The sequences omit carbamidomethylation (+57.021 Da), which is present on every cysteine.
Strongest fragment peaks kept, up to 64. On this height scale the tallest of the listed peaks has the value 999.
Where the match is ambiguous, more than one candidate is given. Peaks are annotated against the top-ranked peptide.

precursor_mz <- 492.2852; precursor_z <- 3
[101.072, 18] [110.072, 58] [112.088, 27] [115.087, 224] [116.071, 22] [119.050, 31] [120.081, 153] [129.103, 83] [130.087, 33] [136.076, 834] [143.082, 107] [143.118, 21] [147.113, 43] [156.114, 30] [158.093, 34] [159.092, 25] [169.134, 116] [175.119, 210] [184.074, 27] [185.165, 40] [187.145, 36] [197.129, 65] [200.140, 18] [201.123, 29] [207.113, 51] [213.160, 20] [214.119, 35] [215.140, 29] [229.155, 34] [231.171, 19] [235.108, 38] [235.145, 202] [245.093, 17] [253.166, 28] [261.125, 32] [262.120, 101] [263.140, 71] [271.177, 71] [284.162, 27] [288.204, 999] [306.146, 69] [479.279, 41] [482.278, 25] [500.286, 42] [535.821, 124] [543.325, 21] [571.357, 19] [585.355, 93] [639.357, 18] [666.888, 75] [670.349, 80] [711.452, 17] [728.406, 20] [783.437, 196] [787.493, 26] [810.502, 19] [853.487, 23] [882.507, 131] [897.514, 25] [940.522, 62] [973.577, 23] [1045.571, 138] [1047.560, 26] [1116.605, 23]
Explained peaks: 175.119 is y1, 288.204 is y2, 500.286 is y4, 479.279 is y8^2, 535.821 is y9^2, 585.355 is y10^2, 666.888 is y11^2, 143.082 is b2, 306.146 is b3, 158.093 is y1-NH3, 271.177 is y2-NH3, 482.278 is y4-H2O, 639.357 is y5-NH3, 853.487 is y7-NH3, 940.522 is y8-NH3, 115.087 is a2, 185.165 is int VL-CO, 187.145 is int TL-CO, 197.129 is int TL-H2O, 201.123 is int LS, 207.113 is int AY-CO, 213.160 is int VL, 215.140 is int TL, 235.108 is int AY, 235.145 is int YV-CO, 263.140 is int YV, 112.088 is imm(R-NH3), 136.076 is imm(Y)
Candidate sequences:
#1 AAYVLSTLRPDLR (prob. 0.99)
Mods: none | Formula: C66H111N19O19 | Mass error: +2.3 ppm | Matched intensity: 68% | Cleavages seen: 7 of 12 | Protein: Thiamine thiazole synthase (NCU06110, Q1K6I4) | Residues: 94-106 | Species: Neurospora crassa | Cleavage: one end was not made by the enzyme | Order not fixed by the main ion series: S6-R9, P10-D11

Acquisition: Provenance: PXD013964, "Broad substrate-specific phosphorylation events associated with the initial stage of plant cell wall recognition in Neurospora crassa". The material is from Neurospora crassa. The sample: strain: FGSC 2489; genotype: wild type; medium: Vogel's salts, pre-grown on 2% sucrose; treatment: D-xylose; dose: 2 mM; time: 2 minute. Digestion of the proteins employed trypsin. The instrument used was Q Exactive.